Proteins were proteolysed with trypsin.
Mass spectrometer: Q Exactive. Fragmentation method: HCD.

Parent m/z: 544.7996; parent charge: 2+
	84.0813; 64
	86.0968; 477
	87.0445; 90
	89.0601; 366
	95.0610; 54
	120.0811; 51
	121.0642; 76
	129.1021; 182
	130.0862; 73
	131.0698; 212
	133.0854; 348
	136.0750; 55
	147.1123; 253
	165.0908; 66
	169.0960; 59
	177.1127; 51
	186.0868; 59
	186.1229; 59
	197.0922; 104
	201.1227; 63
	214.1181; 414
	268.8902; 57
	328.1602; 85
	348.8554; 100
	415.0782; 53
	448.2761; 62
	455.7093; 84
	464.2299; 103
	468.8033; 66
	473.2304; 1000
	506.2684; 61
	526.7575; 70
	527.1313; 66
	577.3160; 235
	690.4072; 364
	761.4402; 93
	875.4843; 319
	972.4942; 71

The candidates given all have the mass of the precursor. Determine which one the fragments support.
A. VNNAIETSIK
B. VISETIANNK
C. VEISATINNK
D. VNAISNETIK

It is A, VNNAIETSIK. Match counts for b and y ions: 8 for A, 1 for B, 1 for C and 3 for D.

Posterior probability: 99%
Ions assigned: 147.1123 y1 +K; 448.2761 y4 +TSI; 577.3160 y5 +E; 690.4072 y6 +I; 761.4402 y7 +A; 875.4843 y8 +N; 214.1181 b2 +VN; 328.1602 b3 +N; 129.1021 y1-H2O; 130.0862 y1-NH3; 972.4942 y9-NH3; 197.0922 b2-NH3; 186.1229 a2; 186.0868 internal NA; 201.1227 internal SI; 84.0813 Imm-K-NH3; 86.0968 Imm-L/I